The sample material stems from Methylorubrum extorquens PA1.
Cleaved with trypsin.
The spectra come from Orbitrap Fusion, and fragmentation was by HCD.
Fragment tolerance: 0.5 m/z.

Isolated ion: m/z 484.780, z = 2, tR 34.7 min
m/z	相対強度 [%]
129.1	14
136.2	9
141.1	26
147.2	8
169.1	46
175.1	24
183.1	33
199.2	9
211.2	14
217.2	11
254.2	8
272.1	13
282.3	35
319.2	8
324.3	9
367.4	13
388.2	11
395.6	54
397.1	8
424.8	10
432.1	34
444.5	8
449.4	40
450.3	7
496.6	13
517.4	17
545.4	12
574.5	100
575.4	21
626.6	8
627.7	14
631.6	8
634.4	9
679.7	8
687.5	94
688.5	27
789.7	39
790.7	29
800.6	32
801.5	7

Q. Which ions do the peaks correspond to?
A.
175.1	y1 +R
388.2	y4 +AAA
517.4	y5 +E
574.5	y6 +G
687.5	y7 +I
800.6	y8 +I
449.4	y9^2 +P
169.1	b2 +AP
282.3	b3 +I
395.6	b4 +I
634.4	b7-H2O
141.1	a2
254.2	a3
367.4	a4
575.4	y6 isotope
688.5	y7 isotope
801.5	y8 isotope

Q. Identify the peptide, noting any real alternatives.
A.
1) APIIGEAAAR [0.99]

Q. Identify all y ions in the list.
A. y1, y4, y5, y6, y7, y8 and y9.

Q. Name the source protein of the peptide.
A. Phosphoenolpyruvate carboxylase (TK0001_0777, A0A2N9AJ52), residues 179 to 188 (shared; other genes: 1).